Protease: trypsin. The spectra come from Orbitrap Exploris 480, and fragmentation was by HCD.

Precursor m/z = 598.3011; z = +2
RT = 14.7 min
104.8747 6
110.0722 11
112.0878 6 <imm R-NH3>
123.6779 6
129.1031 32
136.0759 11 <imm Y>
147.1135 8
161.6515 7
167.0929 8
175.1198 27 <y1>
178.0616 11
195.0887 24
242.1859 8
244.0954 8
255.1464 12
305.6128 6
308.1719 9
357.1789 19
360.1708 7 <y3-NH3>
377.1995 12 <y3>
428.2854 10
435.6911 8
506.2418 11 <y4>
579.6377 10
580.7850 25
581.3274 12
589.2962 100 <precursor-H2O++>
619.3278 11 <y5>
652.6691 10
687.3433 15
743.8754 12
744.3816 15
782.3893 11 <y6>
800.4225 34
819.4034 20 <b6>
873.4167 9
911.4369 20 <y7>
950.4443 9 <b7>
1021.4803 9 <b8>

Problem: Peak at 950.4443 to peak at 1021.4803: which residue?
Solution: Spacing 71.0360 -> alanine (A), residue mass 71.0371.

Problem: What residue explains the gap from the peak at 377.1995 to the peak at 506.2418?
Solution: The residue matching the gap of 129.0423 is glutamate (E), residue mass 129.0426.

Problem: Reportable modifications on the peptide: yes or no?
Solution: No, there is none to report.

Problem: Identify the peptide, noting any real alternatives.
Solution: QREYLEMAR - firm